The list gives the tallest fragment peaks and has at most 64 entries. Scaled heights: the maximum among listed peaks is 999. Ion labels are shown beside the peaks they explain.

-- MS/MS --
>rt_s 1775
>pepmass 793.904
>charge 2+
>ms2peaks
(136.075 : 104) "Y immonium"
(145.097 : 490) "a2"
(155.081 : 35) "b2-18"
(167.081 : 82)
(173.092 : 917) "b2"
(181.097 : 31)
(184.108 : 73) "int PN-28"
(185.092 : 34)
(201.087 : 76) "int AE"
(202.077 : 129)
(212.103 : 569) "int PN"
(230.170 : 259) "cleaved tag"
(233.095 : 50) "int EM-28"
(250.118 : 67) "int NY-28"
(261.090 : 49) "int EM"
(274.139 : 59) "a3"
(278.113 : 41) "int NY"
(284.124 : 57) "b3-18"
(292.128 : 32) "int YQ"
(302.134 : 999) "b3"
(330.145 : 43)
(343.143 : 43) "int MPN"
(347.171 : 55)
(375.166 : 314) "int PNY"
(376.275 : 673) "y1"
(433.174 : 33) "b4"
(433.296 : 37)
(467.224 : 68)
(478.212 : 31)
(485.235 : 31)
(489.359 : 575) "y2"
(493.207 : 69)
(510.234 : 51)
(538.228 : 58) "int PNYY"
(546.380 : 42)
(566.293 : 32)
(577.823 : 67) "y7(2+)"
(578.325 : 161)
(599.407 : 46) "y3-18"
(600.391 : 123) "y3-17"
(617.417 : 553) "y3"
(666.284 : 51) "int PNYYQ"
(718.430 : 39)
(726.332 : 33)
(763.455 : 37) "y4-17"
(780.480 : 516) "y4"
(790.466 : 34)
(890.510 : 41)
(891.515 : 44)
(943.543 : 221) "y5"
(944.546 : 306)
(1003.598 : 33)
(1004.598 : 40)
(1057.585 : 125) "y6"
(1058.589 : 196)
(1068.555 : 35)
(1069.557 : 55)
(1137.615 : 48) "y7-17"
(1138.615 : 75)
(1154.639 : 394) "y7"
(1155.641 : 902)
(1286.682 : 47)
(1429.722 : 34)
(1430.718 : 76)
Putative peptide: TAEMPNYYQLK[TMT6plex]
ID confidence: 99%
Modifications: a TMT 6/10/11-plex tag on K11
Monoisotopic mass: 1585.8013 Da
Matched intensity: 73%
Bonds covered: 9 of 10
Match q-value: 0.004
Residues the ladder does not order: T1-A2

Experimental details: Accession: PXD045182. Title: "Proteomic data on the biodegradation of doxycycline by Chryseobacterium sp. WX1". organism=Chryseobacterium sp. P567. Experimental condition: strain: WX1; material: cells; time: 24 h; medium: doxycycline degradation medium. Peptides were produced with trypsin as the protease. Peptides were fragmented with HCD and the spectra were recorded on Orbitrap Exploris 480.